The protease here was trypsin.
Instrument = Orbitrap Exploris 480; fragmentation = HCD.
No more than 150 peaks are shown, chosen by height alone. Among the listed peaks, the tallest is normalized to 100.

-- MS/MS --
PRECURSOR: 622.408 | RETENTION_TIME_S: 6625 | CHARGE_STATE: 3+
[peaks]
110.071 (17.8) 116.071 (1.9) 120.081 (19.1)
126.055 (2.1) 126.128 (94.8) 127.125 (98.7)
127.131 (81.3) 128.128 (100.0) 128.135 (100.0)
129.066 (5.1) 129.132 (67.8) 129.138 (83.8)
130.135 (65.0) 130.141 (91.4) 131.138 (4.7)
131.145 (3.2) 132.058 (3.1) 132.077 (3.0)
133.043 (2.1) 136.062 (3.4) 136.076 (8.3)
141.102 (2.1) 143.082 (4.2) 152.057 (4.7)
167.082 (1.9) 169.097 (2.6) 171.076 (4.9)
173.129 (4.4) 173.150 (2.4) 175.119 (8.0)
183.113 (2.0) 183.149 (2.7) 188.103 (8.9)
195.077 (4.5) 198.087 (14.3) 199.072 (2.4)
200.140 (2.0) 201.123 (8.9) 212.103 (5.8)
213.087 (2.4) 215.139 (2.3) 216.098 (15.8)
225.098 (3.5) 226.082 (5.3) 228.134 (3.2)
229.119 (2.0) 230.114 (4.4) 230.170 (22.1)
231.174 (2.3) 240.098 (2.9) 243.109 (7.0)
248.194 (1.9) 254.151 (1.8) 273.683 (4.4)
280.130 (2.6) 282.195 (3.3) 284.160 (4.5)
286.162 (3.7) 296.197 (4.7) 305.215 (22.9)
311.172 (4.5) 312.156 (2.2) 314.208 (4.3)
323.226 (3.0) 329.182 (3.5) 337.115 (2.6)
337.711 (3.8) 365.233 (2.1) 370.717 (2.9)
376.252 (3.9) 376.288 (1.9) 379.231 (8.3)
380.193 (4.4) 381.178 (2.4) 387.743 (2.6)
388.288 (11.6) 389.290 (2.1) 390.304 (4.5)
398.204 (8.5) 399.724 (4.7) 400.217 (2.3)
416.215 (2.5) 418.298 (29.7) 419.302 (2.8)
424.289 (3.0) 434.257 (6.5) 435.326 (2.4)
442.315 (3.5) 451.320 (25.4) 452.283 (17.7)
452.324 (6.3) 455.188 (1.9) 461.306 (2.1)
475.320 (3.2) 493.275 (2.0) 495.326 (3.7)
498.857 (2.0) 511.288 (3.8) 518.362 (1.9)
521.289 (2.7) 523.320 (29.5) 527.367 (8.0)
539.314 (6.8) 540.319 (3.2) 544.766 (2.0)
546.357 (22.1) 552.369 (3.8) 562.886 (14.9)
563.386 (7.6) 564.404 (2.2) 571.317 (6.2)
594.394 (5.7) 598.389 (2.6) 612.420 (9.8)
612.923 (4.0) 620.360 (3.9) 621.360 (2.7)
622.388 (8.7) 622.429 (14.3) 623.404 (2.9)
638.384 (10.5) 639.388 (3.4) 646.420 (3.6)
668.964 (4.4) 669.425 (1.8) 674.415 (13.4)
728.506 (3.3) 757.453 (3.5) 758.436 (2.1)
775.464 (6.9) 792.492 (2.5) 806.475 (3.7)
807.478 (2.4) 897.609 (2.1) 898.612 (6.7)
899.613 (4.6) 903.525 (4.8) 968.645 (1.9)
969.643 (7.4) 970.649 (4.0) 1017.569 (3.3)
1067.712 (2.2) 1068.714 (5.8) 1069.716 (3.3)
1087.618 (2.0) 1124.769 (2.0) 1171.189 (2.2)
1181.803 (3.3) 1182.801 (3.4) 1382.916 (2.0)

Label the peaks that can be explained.
- 451.32: y1 +K[TMTpro]
- 442.32: y2++ +K[TMTpro]
- 498.86: y3++ +L
- 527.37: y4++ +G
- 1124.77: y5 +A
- 562.89: y5++
- 612.42: y6++ +V
- 668.96: y7++ +L
- 216.10: b2 +NT
- 329.18: b3 +I
- 416.22: b4 +S
- 198.09: b2-H2O
- 199.07: b2-NH3
- 311.17: b3-H2O
- 312.16: b3-NH3
- 398.20: b4-H2O
- 511.29: b5-H2O
- 188.10: a2
- 228.13: int. VAG
- 296.20: int. ISL-H2O
- 314.21: int. ISL
- 305.22: cleaved tag
- 126.13: tag reporter
- 127.13: tag reporter
- 127.13: tag reporter
- 128.13: tag reporter
- 128.14: tag reporter
- 129.13: tag reporter
- 129.14: tag reporter
- 130.14: tag reporter
- 130.14: tag reporter
- 131.14: tag reporter
- 131.15: tag reporter
- 452.32: y1 iso1
- 563.39: y5++ iso1
- 612.92: y6++ iso1

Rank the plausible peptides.
NTISLLVAGLK[TMTpro]K[TMTpro] (99%)

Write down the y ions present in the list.
y1, y2, y3, y4, y5, y6 and y7.

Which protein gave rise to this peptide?
Cytoplasmic dynein 1 heavy chain 1 (DYNC1H1, Q14204), residues 799 to 810.

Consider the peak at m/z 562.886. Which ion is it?
Ion: y5++. m/z: 562.886. Corresponds to the last 5 residues (AGLKK), charge 2+.

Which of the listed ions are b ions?
b2, b3 and b4.